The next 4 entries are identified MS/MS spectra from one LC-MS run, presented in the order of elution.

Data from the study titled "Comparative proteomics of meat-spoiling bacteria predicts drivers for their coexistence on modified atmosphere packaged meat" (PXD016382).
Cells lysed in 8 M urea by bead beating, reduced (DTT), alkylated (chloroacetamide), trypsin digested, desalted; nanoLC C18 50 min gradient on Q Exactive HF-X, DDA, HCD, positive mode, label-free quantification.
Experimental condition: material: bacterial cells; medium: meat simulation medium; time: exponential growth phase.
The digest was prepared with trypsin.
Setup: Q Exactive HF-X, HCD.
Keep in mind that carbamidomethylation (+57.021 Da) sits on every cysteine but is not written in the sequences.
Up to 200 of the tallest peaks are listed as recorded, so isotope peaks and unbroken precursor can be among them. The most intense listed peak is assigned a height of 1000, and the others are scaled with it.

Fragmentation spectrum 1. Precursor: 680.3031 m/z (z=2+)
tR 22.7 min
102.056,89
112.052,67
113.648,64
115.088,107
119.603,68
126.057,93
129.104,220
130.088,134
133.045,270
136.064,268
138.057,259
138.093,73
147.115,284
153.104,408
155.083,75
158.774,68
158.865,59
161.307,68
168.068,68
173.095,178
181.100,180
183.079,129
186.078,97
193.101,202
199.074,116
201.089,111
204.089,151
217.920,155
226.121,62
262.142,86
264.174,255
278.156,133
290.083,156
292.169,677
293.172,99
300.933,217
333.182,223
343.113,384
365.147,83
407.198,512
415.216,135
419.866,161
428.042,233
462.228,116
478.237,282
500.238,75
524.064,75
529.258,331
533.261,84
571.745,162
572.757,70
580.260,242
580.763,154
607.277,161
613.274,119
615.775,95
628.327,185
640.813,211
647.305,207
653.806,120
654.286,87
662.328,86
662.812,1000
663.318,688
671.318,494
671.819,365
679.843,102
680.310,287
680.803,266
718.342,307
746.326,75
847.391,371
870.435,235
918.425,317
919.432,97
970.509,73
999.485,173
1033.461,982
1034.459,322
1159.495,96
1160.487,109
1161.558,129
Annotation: b3-H2O+ = 343.113, y4+ = 529.258, y1+ = 147.115, Imm-C(cam) = 133.045, y9++ = 580.260, y7+ = 870.435, y1-H2O+ = 129.104, y5+ = 628.327, a2+ = 173.095, y8+ = 999.485, y9-NH3++ = 571.745, y9++ 13C = 580.763, y3+ = 415.216, y1-NH3+ = 130.088, y2+ = 278.156, b2-H2O+ = 183.079, b2+ = 201.089, y9+ = 1159.495, y10++ = 615.775, a1+ = 102.056, y8++ = 500.238
Call: EACENQVNHMK
Probability: 99%
Not ruled out: none found
Molecular formula: C53H86N18O20S2
Error: +15.4 ppm
Share of listed intensity explained: 23%
Bonds covered: 9 of 10
Precursor neutral mass: 1358.592 Da

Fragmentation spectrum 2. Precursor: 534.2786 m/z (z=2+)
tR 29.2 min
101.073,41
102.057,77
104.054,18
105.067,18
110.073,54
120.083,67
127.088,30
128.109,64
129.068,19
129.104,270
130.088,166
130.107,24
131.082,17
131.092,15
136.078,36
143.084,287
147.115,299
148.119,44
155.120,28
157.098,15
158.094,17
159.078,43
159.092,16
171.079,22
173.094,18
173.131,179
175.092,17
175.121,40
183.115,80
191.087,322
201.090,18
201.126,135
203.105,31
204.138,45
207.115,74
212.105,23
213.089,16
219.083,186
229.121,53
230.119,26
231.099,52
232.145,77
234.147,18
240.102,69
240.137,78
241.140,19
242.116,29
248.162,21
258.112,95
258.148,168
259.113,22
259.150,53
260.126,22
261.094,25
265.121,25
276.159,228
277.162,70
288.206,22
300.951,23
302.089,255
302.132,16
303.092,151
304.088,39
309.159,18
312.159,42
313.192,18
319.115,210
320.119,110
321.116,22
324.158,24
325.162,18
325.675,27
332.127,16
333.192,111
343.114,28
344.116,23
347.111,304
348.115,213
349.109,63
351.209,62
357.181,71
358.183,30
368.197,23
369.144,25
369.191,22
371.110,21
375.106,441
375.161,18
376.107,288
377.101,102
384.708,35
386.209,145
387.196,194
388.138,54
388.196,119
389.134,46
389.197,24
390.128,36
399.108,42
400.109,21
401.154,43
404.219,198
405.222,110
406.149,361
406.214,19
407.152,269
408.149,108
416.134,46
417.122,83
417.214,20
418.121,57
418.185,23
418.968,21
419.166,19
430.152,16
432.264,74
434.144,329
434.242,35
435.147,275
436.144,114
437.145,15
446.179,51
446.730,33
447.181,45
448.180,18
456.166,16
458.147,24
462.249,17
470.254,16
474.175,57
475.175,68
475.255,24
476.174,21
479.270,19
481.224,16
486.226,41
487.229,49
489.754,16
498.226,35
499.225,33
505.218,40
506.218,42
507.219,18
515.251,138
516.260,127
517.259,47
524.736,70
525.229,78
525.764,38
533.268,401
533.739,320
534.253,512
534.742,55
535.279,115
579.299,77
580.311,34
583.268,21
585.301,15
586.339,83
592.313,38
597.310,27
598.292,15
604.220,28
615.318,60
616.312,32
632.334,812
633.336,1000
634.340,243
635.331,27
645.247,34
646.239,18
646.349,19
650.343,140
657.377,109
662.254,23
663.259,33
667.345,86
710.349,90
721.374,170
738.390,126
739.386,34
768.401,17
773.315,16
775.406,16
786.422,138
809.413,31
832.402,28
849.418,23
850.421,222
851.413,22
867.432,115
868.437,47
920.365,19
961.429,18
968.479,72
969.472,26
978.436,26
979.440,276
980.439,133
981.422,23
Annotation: y1+ = 147.115, y1-H2O+ = 129.104, a2+ = 173.131, y1-NH3+ = 130.088, b2+ = 201.126, y7+ = 738.390, y8+ = 867.432, y6+ = 667.345, b2-H2O+ = 183.115, Imm-E = 102.057, y9+ = 968.479, Imm-F = 120.083, y3+ = 351.209, y8+ 13C = 868.437, y2+ = 204.138, y1+ 13C = 148.119, b3-H2O+ = 312.159, Imm-Q = 101.073, prec-NH3++ = 525.764, y5+ = 580.311, y7+ 13C = 739.386, y1-H2O+ 13C = 130.107, y8-H2O+ = 849.418, y4+ = 479.270, y1-NH3+ 13C = 131.092
Call: VTEASTQFGK
Probability: 90%
Not ruled out: none found
Molecular formula: C46H74N12O17
Error: +12.3 ppm
Share of listed intensity explained: 13%
Bonds covered: 9 of 9
Precursor neutral mass: 1066.543 Da
Another precursor seems to contribute: SMEAAM[Oxidation]VTGR (2+, m/z 534.75): y1+ = 175.121, b2+ = 219.083, y2+ = 232.145, y3+ = 333.192, b4+ = 419.166, y4+ = 432.264, y5+ = 579.299, y6+ = 650.343, y7+ = 721.374, y8+ = 850.421

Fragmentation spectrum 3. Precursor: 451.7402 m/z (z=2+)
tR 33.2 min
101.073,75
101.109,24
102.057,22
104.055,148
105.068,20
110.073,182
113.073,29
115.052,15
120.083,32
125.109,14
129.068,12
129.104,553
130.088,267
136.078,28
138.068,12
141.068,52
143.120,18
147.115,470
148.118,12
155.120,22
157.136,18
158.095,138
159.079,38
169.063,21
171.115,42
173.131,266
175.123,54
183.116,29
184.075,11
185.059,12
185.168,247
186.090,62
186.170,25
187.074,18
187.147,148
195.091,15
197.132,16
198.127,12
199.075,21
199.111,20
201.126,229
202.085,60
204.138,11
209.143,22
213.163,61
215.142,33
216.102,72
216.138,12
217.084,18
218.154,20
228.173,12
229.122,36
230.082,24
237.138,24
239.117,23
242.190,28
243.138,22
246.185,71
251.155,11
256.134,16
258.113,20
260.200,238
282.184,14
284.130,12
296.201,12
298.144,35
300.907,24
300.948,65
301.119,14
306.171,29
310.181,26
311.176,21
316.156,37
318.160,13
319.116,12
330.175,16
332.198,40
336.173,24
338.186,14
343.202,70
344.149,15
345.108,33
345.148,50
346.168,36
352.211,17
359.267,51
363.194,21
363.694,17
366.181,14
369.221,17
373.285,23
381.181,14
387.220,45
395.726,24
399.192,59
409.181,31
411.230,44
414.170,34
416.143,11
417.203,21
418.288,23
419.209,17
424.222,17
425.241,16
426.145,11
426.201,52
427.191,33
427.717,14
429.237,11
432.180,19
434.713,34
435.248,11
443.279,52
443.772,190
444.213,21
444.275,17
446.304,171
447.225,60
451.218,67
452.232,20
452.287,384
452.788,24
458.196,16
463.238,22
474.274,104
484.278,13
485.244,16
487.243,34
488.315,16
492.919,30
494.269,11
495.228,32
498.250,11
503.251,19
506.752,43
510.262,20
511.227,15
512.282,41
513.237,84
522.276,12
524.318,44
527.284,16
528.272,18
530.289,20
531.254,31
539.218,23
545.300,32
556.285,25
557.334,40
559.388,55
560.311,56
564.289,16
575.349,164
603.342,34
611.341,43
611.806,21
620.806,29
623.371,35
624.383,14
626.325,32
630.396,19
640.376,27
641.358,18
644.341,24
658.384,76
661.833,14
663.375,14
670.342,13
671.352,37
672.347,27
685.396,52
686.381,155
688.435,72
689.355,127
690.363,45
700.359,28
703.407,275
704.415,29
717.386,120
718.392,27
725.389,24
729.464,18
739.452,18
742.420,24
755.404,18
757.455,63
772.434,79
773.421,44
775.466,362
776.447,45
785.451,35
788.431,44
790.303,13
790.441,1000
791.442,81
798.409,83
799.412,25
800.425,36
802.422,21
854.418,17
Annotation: y1-H2O+ = 129.104, y1+ = 147.115, y1-NH3+ = 130.088, y2+ = 260.200, a2+ = 158.095, y6+ = 717.386, b2+ = 186.090, y7+ = 788.431, y5+ = 603.342, y2-H2O+ = 242.190, y6-NH3+ = 700.359, y6+ 13C = 718.392, Imm-K = 101.109, y3+ = 373.285, b2-NH3+ = 169.063, y4+ = 488.315, y1+ 13C = 148.118
Call: NANDDILK
Probability: 95%
Not ruled out: none found
Molecular formula: C37H63N11O15
Error: +17.0 ppm
Share of listed intensity explained: 19%
Bonds covered: 7 of 7
Precursor neutral mass: 901.466 Da
Another precursor seems to contribute: KSELSLVK (2+, m/z 452.29): b2+ = 216.138, y2+ = 246.185, y3+ = 359.267, y4+ = 446.304, b5+ = 545.300, y5+ = 559.388, b6+ = 658.384, y6+ = 688.435, b7+ = 757.455, y7+ = 775.466

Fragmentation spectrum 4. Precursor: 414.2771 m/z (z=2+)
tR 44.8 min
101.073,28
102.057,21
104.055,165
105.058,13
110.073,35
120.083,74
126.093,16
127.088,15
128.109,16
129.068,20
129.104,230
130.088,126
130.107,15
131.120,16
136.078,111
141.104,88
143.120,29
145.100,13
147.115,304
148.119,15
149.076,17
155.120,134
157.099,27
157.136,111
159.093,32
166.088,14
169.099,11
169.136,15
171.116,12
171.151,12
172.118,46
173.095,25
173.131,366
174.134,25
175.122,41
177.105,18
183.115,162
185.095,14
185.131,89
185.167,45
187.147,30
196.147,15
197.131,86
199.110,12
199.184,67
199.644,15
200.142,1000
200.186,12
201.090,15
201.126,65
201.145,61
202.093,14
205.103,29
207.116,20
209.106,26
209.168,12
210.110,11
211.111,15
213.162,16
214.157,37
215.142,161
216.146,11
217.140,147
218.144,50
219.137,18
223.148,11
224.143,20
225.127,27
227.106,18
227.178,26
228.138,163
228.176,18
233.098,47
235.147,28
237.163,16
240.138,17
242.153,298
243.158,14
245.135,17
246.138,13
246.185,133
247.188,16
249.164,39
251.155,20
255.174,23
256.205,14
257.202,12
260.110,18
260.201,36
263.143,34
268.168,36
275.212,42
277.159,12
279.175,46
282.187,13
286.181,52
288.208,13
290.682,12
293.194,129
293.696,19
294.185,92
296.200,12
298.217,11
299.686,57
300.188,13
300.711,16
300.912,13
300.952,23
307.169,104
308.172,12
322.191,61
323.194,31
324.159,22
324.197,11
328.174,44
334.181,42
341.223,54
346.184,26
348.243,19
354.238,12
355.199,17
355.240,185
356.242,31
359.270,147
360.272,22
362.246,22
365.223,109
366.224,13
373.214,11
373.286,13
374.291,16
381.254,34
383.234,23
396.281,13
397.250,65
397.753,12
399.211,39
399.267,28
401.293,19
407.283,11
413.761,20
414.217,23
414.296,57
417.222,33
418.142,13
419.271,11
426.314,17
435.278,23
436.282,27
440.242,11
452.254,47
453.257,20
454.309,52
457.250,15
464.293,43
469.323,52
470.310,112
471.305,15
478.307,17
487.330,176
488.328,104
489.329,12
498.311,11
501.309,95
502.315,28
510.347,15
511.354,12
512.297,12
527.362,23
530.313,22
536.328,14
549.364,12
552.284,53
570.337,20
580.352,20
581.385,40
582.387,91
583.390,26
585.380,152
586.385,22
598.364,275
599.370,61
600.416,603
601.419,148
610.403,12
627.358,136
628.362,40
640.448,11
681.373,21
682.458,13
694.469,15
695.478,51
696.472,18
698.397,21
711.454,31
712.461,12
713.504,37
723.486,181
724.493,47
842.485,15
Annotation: a2+ = 200.142, y5+ = 600.416, y1+ = 147.115, y1-H2O+ = 129.104, internal IIQ = 355.240, y4+ = 487.330, b2+ = 228.138, y5+ 13C = 601.419, y3+ = 359.270, y2+ = 246.185, y1-NH3+ = 130.088, b3+ = 341.223, y4-H2O+ = 469.323, internal IQIV = 454.309, b4-NH3+ = 452.254, y6+ = 713.504, internal IIQ 13C = 356.242, Imm-Q = 101.073, y3+ 13C = 360.272, b4-NH3+ 13C = 453.257, y2-H2O+ = 228.176, y6-NH3+ = 696.472, y5++ = 300.711, y2+ 13C = 247.188, b2-NH3+ = 211.111, y1+ 13C = 148.119, y1-H2O+ 13C = 130.107
Call: NIIQIVK
Probability: 99%
Not ruled out: none found
Molecular formula: C38H70N10O10
Error: +14.5 ppm
Share of listed intensity explained: 34%
Bonds covered: 6 of 6
Precursor neutral mass: 826.540 Da
Another precursor seems to contribute: IALTMLPPEKK (3+, m/z 414.26): b2+ = 185.131, y2+ = 275.212, b3+ = 298.217, b4+ = 399.267, y4+ = 501.309, y5+ = 598.364, y6+ = 711.454